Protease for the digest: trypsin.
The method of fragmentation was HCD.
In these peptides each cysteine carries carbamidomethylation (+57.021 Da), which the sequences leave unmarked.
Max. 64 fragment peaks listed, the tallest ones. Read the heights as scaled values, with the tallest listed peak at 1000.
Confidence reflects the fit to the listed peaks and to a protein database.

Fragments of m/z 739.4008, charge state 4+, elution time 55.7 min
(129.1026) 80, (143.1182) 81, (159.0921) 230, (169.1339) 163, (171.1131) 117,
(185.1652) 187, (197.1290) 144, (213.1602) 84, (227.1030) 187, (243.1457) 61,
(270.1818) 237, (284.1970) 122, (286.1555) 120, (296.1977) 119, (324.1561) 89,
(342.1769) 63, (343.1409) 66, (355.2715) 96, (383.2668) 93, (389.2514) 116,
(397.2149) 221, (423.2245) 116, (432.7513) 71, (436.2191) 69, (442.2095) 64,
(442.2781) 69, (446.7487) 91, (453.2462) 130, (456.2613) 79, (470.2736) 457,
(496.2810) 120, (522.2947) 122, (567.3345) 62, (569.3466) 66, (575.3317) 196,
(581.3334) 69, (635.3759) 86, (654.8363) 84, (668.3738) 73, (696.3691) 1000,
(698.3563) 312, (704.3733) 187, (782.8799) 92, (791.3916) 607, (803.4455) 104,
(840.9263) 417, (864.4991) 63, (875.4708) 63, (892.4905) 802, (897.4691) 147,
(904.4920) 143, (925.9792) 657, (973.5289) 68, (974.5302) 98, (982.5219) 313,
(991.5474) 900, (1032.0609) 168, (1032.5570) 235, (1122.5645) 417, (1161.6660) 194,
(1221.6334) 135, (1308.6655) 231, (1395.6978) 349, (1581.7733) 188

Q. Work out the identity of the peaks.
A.
389.2514 → y3+
575.3317 → y4+
704.3733 → y5+
803.4455 → y6+
904.4920 → y7+
1122.5645 → y9+
1221.6334 → y10+
1308.6655 → y11+
654.8363 → y11++
1395.6978 → y12+
698.3563 → y12++
1581.7733 → y13+
791.3916 → y13++
840.9263 → y14++
897.4691 → y15++
925.9792 → y16++
1032.0609 → y18++
243.1457 → b2+
470.2736 → b4+
696.3691 → b6+
397.2149 → b7++
892.4905 → b8+
446.7487 → b8++
496.2810 → b9++
1161.6660 → b11+
581.3334 → b11++
129.1026 → y1-H2O+
782.8799 → y13-NH3++
453.2462 → b4-NH3+
875.4708 → b8-NH3+
974.5302 → b9-NH3+
442.2781 → a4+
668.3738 → a6+
864.4991 → a8+
143.1182 → IG-CO internal
169.1339 → PV-CO internal
171.1131 → IG internal
185.1652 → VI-CO internal
197.1290 → PV internal
213.1602 → VI internal
227.1030 → PE internal
270.1818 → VIG internal
284.1970 → IGI internal
286.1555 → VW internal
296.1977 → PVV internal
324.1561 → PEP internal
342.1769 → NNI internal
383.2668 → VIGI internal
423.2245 → PEPV internal
456.2613 → GIVW internal
522.2947 → PEPVV internal
635.3759 → PEPVVI internal
159.0921 → immonium W
1032.5570 → y18++ isotope

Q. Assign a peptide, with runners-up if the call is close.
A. KNNIPEPVVIGIVWSSVMSTVEWNKK - 99%

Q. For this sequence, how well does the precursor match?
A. Using the theoretical m/z of 739.4007, one obtains an error of +0.2 ppm.

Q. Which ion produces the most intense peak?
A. The peak at m/z 696.3691 is assigned to b6+, which represents the first 6 residues (KNNIPE), charge 1+.

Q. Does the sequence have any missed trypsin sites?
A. Missed cleavages: 2; C-terminal to K1 and K25.

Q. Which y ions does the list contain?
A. y3, y4, y5, y6, y7, y9, y10, y11, y12, y13, y14, y15, y16 and y18.